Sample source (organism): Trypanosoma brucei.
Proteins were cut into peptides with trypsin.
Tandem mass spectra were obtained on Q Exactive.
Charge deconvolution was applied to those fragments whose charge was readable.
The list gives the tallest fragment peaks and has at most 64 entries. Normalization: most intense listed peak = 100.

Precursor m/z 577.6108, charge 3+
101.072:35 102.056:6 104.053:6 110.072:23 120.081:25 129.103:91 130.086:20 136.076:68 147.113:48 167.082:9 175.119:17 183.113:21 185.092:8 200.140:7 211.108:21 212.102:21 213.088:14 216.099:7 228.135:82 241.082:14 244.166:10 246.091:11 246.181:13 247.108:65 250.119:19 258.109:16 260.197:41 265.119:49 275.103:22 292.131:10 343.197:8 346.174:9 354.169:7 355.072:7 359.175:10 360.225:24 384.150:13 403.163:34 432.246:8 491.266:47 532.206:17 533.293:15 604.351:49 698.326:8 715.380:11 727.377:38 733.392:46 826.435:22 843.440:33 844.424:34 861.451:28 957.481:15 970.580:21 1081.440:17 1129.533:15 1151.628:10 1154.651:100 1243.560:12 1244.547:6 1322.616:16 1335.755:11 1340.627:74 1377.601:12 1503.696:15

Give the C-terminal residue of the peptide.
It is lysine (K).

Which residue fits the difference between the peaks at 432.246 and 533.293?
Gap 101.047: threonine (T), residue mass 101.048.

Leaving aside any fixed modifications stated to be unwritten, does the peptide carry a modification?
None to report.

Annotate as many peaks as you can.
104.053 [M immonium]; 110.072 [H immonium]; 129.103 [y1-H2O]; 130.086 [y1-NH3]; 136.076 [Y immonium]; 147.113 [y1]; 200.140 [a2]; 211.108 [b2-NH3]; 228.135 [b2]; 260.197 [y2]; 384.150 [internal-PNGD]; 403.163 [internal-GDMV]; 432.246 [y4]; 533.293 [y5]; 727.377 [y7]; 826.435 [y8]; 957.481 [y9]; 1129.533 [y11]; 1322.616 [y13-H2O]; 1340.627 [y13]; 1503.696 [y14]

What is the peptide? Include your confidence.
INYPNGDMVGHTGDLK [99%]

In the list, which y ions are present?
y1, y2, y4, y5, y7, y8, y9, y11, y13 and y14.

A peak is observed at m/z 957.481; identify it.
m/z 957.481 represents y9, namely the last 9 residues (MVGHTGDLK), charge 1+.

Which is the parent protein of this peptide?
2,3-bisphosphoglycerate-independent phosphoglycerate mutase (PGAM, Q38AH1), residues 418 to 433.